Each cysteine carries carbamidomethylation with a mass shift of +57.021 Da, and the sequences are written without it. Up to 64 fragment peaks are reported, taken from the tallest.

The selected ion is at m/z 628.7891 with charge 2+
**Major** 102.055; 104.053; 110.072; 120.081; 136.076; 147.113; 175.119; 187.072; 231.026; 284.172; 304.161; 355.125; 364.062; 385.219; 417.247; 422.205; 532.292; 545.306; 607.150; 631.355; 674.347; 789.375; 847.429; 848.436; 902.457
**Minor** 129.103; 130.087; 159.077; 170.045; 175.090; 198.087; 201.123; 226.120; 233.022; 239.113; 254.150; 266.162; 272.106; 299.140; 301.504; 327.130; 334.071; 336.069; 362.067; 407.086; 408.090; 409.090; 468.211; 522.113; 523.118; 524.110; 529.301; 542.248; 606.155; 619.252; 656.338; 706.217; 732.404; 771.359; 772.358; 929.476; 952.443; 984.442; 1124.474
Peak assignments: {"175.119": "y1", "304.161": "y2", "417.247": "y3", "545.306": "y4", "674.347": "y5", "789.375": "y6", "902.457": "y7", "187.072": "b2", "355.125": "b4", "468.211": "b5", "656.338": "y5-H2O", "771.359": "y6-H2O", "102.055": "a1", "159.077": "a2", "327.130": "a4"}
Best match: EGGE(-18.01)LDEQLER
How sure: likely
Next best: E(-18.01)GGELDEQLER (unlikely)
Same sequence; the site is what is uncertain.
Protein match: Zinc finger protein 512 (ZNF512, A0A8V0Y7S3)
Organism: Gallus gallus

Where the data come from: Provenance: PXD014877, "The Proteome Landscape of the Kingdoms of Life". Sample conditions: organism: Gallus gallus; fraction: high-pH fraction 7. The digesting enzyme was trypsin. Measured on Q Exactive (HCD).